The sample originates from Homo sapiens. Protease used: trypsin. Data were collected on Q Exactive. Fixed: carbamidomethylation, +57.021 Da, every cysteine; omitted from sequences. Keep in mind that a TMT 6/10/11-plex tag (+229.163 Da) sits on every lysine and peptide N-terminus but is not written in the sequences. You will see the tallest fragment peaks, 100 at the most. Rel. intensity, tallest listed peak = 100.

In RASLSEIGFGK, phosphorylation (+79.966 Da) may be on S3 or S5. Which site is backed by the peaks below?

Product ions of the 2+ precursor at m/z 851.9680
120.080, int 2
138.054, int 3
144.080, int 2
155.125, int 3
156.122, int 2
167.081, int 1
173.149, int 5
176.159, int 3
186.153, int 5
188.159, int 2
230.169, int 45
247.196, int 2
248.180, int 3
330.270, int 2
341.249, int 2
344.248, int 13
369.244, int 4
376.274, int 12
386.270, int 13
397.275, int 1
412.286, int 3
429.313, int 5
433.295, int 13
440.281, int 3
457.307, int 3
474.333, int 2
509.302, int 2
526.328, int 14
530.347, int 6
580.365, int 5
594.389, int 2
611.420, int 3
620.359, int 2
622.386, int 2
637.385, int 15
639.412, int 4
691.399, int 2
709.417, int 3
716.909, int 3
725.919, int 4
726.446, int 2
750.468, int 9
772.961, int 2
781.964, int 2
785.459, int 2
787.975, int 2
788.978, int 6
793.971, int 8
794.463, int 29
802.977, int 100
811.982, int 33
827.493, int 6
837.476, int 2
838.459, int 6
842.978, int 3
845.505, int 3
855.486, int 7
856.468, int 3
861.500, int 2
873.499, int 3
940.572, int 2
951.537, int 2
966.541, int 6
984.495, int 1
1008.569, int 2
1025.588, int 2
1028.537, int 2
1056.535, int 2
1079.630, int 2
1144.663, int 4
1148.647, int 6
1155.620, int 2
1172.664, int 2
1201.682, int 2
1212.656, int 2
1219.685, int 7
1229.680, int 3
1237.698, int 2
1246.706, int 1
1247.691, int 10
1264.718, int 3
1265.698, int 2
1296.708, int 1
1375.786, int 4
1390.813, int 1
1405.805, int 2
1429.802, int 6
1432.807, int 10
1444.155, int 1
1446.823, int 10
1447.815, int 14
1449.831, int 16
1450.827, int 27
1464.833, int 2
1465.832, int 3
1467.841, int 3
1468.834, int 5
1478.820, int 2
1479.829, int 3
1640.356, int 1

Checked against y7 at 966.541 and y8 at 1079.630: S3 fits, no fit for S5. S3 carries the modification: RAS(ph)LSEIGFGK.

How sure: secure, 99%
Peaks accounted for: 376.274: y1; 433.295: y2; 580.365: y3; 637.385: y4; 750.468: y5; 966.541: y7; 1079.630: y8; 386.270: b1; 457.307: b2; 620.359: y4-NH3; 861.500: y6-H2O; 1148.647: y9-H3PO4; 1219.685: y10-H3PO4; 440.281: b2-NH3; 526.328: b3-H3PO4; 639.412: b4-H3PO4; 726.446: b5-H3PO4; 855.486: b6-H3PO4; 1025.588: b8-H3PO4; 1172.664: b9-H3PO4; 1229.680: b10-H3PO4; 429.313: a2; 802.977: precursor-H3PO4²⁺; 120.080: Imm-F; 230.169: whole tag